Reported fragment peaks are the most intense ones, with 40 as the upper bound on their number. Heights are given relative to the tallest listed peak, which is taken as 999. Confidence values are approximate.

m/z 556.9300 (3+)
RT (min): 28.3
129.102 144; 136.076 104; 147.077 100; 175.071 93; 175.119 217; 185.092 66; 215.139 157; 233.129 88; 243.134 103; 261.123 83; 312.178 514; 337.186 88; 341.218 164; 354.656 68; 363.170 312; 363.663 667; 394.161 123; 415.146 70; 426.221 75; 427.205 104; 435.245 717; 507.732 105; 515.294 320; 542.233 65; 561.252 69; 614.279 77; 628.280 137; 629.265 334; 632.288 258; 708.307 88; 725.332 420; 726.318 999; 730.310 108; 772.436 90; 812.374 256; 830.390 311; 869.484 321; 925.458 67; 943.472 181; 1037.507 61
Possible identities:
1. SSEEKAPTLPSDN[Deamidated]HR (99%)
Modifications: deamidation on N13 | Elemental formula: C68H109N21O28 | Monoisotopic mass: 1667.7751 Da | Error: -4.1 ppm | Explained intensity: 58% | Bonds covered: 10 of 14
Fragment matches:
129.102 144 [?]; 136.076 104 [?]; 147.077 100 [a2]; 175.071 93 [b2]; 175.119 217 [y1]; 185.092 66 [internal-PS]; 215.139 157 [internal-TL]; 233.129 88 [?]; 243.134 103 [?]; 261.123 83 [?]; 312.178 514 [y2]; 337.186 88 [?]; 341.218 164 [?]; 354.656 68 [y6-H2O++]; 363.170 312 [?]; 363.663 667 [y6++]; 394.161 123 [?]; 415.146 70 [b4-H2O]; 426.221 75 [?]; 427.205 104 [y3]; 435.245 717 [?]; 507.732 105 [?]; 515.294 320 [?]; 542.233 65 [y4]; 561.252 69 [b5]; 614.279 77 [b6-H2O]; 628.280 137 [?]; 629.265 334 [y5]; 632.288 258 [b6]; 708.307 88 [y6-H2O]; 725.332 420 [?]; 726.318 999 [y6]; 730.310 108 [?]; 772.436 90 [?]; 812.374 256 [b8-H2O]; 830.390 311 [b8]; 869.484 321 [?]; 925.458 67 [b9-H2O]; 943.472 181 [b9]; 1037.507 61 [y9]

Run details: Species: Homo sapiens. Protease: trypsin. Frag. method: HCD.